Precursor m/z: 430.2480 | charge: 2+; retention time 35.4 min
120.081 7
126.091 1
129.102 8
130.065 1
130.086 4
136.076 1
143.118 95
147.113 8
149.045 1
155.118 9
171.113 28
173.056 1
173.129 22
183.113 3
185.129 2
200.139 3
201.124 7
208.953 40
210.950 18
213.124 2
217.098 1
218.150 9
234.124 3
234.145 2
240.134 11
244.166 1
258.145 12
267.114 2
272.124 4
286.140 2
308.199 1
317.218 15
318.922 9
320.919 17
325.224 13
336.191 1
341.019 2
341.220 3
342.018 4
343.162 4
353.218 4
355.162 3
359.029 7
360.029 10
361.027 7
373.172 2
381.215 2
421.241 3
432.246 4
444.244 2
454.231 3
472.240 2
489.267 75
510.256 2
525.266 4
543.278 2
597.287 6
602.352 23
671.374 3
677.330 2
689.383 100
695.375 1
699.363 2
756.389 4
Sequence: GLSIGDVAK, probability 70%; or GISIGDVAK, probability 25%
Peak labels for the leading candidate:
147.113: y1+
218.150: y2+
317.218: y3+
432.246: y4+
489.267: y5+
602.352: y6+
689.383: y7+
171.113: b2+
258.145: b3+
543.278: b6+
129.102: y1-H2O+
130.086: y1-NH3+
200.139: y2-H2O+
201.124: y2-NH3+
472.240: y5-NH3+
671.374: y7-H2O+
336.191: y7-H2O++
240.134: b3-H2O+
353.218: b4-H2O+
525.266: b6-H2O+
695.375: b8-H2O+
143.118: a2+
421.241: p-H2O++
173.056: int. GD
272.124: int. GDV
286.140: int. IGD
343.162: int. GDVA
373.172: int. SIGD

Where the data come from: Organism of origin: Homo sapiens. Fragmentation = HCD.